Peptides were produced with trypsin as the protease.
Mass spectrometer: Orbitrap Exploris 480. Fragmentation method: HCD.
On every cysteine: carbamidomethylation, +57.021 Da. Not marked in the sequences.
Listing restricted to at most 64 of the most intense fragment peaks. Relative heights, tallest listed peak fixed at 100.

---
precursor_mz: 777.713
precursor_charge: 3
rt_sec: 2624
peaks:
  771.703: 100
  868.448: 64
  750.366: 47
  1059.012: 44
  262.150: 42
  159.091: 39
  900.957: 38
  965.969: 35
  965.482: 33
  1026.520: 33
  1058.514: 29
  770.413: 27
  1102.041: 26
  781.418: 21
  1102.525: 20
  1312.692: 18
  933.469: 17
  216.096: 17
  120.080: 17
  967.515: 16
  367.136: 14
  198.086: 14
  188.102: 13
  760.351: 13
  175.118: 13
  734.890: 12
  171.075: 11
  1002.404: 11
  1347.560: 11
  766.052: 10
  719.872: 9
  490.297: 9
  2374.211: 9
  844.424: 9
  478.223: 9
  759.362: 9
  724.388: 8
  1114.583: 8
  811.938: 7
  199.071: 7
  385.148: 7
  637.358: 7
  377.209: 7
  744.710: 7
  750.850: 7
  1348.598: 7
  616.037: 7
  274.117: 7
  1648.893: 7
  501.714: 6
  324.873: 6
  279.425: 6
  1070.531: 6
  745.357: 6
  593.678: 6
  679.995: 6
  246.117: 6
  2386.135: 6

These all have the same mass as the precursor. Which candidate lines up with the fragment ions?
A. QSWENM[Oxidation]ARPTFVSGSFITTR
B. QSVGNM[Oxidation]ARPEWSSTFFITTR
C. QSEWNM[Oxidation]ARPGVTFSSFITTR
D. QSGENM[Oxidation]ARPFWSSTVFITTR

QSWENM[Oxidation]ARPTFVSGSFITTR, candidate A. b and y ion matches: 17 for A, 7 for B, 12 for C and 8 for D.

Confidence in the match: 0.99
Fragment annotation:
m/z 771.703: precursor-18^3
m/z 868.448: y8
m/z 1059.012: y18^2 iso1
m/z 159.091: imm(W)
m/z 900.957: y16^2
m/z 965.482: y17^2
m/z 1026.520: y18-64^2
m/z 1058.514: y18^2
m/z 770.413: y14^2
m/z 1102.041: y19^2
m/z 781.418: y7
m/z 1312.692: y12
m/z 933.469: y17-64^2
m/z 216.096: b2
m/z 120.080: imm(F)
m/z 967.515: y9
m/z 198.086: b2-18
m/z 188.102: a2
m/z 175.118: y1
m/z 734.890: y13^2
m/z 1002.404: b8-17
m/z 1347.560: b11-17
m/z 490.297: y4
m/z 724.388: y6
m/z 1114.583: y10
m/z 199.071: b2-17
m/z 385.148: b3-17
m/z 637.358: y5
m/z 377.209: y3
m/z 274.117: int. SW
m/z 501.714: b8-17^2